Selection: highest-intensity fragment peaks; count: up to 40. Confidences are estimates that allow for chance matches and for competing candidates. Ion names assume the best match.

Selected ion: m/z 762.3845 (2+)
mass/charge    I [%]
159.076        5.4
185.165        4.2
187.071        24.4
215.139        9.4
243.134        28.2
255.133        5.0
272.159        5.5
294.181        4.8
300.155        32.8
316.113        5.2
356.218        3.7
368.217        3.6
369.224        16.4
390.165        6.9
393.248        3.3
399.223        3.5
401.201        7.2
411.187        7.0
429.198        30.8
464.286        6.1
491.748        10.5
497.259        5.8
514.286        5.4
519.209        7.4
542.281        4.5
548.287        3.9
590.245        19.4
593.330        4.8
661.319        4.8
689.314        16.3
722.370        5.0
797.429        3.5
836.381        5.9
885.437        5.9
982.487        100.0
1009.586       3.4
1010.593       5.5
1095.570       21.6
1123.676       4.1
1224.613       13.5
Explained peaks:
- 159.076: a2+
- 187.071: b2+
- 215.139: int EI-CO
- 243.134: int EI
- 272.159: a3+
- 294.181: y2+
- 300.155: b3+
- 356.218: int IEL
- 390.165: int PYE
- 393.248: y3+
- 401.201: a4+
- 411.187: b4-H2O+
- 429.198: b4+
- 464.286: y4+
- 491.748: y8++
- 514.286: a5+
- 519.209: int PYEE
- 542.281: b5+
- 548.287: y9++
- 590.245: int PYEEA
- 593.330: y5+
- 689.314: int PYEEAV
- 722.370: y6+
- 885.437: y7+
- 982.487: y8+
- 1095.570: y9+
- 1224.613: y10+
Likeliest peptide: GEIELPYEEAVFK, probability 0.99
Precursor mass error: -0.7 ppm | Matched intensity: 85% | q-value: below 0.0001 | Protein match: Glutamate synthase [NADPH] large chain (gltB, O67512) | Taxon: Aquifex aeolicus | Measured neutral mass: 1522.754 Da | Order taken from the database: G1-E2, F12-K13

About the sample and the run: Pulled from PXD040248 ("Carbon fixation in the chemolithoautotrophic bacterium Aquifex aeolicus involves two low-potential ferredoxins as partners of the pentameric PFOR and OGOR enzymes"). The biological material was derived from Aquifex aeolicus. Cells lysed, total soluble and membrane proteins solubilised in 5% SDS, trypsin digested on S-Trap micro columns; nano-LC C18 (EASY-spray) on Q Exactive Plus, top-10 data-dependent acquisition, Proteome Discoverer/Sequest search. The peptides result from digestion with trypsin. The spectra were recorded with HCD fragmentation.